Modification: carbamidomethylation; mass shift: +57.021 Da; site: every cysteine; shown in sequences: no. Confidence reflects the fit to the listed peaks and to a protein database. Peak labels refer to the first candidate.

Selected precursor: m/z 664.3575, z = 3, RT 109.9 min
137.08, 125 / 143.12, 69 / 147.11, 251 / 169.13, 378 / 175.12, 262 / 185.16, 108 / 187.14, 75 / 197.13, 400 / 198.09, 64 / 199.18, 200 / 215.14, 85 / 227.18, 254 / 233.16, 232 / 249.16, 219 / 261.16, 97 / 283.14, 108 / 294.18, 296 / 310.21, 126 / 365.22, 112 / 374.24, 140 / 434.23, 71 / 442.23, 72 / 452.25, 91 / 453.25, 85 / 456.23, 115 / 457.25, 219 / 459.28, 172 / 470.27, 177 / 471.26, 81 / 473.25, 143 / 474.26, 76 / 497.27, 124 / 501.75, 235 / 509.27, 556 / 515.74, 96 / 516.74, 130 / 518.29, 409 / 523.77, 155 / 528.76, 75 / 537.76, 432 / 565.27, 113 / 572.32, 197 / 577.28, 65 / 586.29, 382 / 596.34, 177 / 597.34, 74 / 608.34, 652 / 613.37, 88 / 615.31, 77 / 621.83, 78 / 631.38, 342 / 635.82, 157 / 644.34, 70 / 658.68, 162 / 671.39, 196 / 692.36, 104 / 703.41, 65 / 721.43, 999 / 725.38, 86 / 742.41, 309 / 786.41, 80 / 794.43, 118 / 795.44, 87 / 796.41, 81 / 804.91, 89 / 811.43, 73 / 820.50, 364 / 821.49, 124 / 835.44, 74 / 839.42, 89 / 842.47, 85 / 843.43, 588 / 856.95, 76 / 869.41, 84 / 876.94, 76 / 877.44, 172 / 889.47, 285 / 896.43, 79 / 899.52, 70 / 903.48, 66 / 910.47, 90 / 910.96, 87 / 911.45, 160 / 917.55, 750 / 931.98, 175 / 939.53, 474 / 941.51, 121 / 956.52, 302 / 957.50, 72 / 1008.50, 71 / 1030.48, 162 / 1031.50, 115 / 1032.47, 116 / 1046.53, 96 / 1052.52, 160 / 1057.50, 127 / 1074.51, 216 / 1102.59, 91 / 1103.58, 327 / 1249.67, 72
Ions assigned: nothing assigned
Peptide: unknown
Measured neutral mass: 1990.051 Da

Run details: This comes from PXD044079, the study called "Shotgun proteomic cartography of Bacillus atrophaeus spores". The sample was sourced from Bacillus atrophaeus ATCC 9372. Spore proteins briefly migrated on SDS-PAGE, excised as a single band, trypsin digested, and analysed by LC-MS/MS on a Q Exactive HF. Experimental condition: strain: ATCC 9372; material: spores; extract: SDS-PAGE single band, trypsin digest. Peptides were produced with trypsin as the protease. Acquisition instrument: Q Exactive HF.